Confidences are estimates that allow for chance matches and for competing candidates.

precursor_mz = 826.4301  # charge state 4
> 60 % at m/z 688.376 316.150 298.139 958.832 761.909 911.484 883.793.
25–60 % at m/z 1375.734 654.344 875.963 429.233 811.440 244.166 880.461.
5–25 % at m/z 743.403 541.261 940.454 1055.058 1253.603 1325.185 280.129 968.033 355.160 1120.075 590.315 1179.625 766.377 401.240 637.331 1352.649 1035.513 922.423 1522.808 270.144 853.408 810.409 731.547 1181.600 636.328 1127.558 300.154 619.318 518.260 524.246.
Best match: ESVLPGAPGSGLESSLAEVFPVGK[+114.0429]HGSLGANPK
ID confidence: 90%
Molecular formula: C145H232N40O48
Calculated monoisotopic mass: 3301.6943 Da
Mass error: -0.9 ppm
Share of listed intensity explained: 84%
Cleavages seen: 15 of 32
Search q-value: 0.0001
From protein: Fructose-2,6-bisphosphatase TIGAR (Tigar, Q8BZA9)
Species: Mus musculus
Neutral mass: 3301.691 Da
Order not shown by the fragments: E1-V3, P5-A7, P8-E13, P21-V22, G23-K24, G26-G29, A30-N31, P32-K33
Fragment annotation: 688.376 y13²⁺, 316.150 b3, 298.139 b3-H2O, 958.832 b29³⁺, 761.909 y14²⁺, 911.484 y17²⁺, 883.793 y26³⁺, 1375.734 y13, 654.344 b7, 875.963 y16²⁺, 429.233 b4, 811.440 y15²⁺, 244.166 y2, 880.461 y9, 743.403 y8, 541.261 internal PGSGLE, 1055.058 y20²⁺, 1325.185 y26²⁺, 968.033 y18²⁺, 590.315 y11²⁺, 1179.625 y11, 401.240 a4, 1522.808 y14, 636.328 b7-H2O, 300.154 internal GLE

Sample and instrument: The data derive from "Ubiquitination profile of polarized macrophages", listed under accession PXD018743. The sample material stems from Mus musculus. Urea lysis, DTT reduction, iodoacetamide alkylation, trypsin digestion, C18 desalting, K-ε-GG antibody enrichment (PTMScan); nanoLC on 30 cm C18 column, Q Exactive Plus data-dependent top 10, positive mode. Experimental condition: material: macrophages; treatment: lipopolysaccharide; extract: K-ε-GG ubiquitin remnant peptide enrichment. The peptides result from digestion with trypsin. Spectra were acquired by HCD fragmentation.